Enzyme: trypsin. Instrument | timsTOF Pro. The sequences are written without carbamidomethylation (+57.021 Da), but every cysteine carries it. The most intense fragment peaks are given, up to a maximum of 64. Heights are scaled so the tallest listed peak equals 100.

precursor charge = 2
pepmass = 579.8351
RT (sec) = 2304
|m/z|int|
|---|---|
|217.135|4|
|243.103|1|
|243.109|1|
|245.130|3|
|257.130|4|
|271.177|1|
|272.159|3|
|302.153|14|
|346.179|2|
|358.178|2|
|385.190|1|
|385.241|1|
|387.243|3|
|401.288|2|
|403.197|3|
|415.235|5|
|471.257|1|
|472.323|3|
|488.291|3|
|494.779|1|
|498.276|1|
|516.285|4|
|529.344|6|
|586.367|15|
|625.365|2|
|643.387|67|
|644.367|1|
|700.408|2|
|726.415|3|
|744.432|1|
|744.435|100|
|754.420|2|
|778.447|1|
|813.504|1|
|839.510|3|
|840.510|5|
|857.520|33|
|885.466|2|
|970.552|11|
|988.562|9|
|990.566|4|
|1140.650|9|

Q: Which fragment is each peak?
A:
| m/z | ion |
|---|---|
| 401.288 | y3 +LLR |
| 472.323 | y4 +A |
| 529.344 | y5 +G |
| 586.367 | y6 +G |
| 643.387 | y7 +G |
| 744.435 | y8 +T |
| 857.520 | y9 +L |
| 988.562 | y10 +M |
| 494.779 | y10²⁺ |
| 302.153 | b3 +GIM |
| 415.235 | b4 +L |
| 516.285 | b5 +T |
| 271.177 | y2-NH3 |
| 839.510 | y9-H2O |
| 970.552 | y10-H2O |
| 498.276 | b5-H2O |
| 387.243 | a4 |
| 488.291 | a5 |
| 217.135 | int(IM-CO) |
| 243.109 | int(GGGA) |
| 245.130 | int(IM) |
| 272.159 | int(LTG) |
| 346.179 | int(MLT) |

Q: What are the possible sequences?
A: GIMLTGGGALLR
Conf.: 0.99

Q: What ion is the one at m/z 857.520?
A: The ion at m/z 857.520 is y9, corresponding to the last 9 residues (LTGGGALLR), charge 1+.